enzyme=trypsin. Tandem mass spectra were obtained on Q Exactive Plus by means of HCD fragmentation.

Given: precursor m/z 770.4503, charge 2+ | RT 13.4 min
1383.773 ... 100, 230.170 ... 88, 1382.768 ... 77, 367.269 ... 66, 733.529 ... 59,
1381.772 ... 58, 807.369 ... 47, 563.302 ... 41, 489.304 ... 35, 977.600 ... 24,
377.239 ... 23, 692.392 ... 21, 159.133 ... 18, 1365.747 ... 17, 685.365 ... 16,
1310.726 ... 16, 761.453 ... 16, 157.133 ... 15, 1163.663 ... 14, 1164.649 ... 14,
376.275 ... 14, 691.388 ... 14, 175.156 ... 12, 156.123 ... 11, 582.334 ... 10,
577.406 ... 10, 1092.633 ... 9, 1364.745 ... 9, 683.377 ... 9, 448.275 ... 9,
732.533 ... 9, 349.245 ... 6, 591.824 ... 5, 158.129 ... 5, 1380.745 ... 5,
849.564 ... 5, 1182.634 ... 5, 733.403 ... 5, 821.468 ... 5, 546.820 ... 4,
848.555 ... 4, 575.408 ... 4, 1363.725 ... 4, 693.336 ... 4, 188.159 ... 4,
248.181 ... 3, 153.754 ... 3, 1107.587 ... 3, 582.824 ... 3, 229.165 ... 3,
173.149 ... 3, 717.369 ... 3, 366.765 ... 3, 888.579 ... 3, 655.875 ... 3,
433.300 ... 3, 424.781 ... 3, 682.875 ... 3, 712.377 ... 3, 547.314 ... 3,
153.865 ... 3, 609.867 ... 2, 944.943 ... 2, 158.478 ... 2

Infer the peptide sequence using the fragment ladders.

For the precursor at m/z 770.4503 in charge state 2+, the neutral mass is 1538.886 Da.

The y ladder begins at 19.018 (water plus a proton) and is read from the C-terminus:
y1 376.275: +357.257 = K(+229.16)
y2 733.529: +357.254 = K(+229.16)
y3 848.555: +115.026 = D
y4 977.600: +129.045 = E
y5 1092.633: +115.033 = D
y6 1163.663: +71.030 = A
Spacing between the final y ion and MH+: 376.23 = F with the terminal +229.16

Here is the b series, read from the N-terminus and starting from a proton (1.007):
b1 377.239: +376.232 = F with the terminal +229.16
b2 448.275: +71.036 = A
b3 563.302: +115.027 = D
b5 807.369: +244.067 = possibly D + E
(MH+ - H2O) less the final b ion: 714.51 = perhaps K(+229.16) + K(+229.16)

Answer: the peptide is [TMT6plex]-FADEDK[TMT6plex]K[TMT6plex], with calculated mass 1538.891 Da.

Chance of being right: 99%
Peak labels: intact tag 230.170; a1 349.245; y1 376.275; b1 377.239; b2 448.275; y4 2+ 489.304; y5 2+ 546.820; b3 563.302; y6 2+ 582.334; b6 2+ 582.824; y2 733.529; prec-H2O 2+ 761.453; b5 807.369; y3 848.555; y4 977.600; y5 1092.633; y6 1163.663; b6 1164.649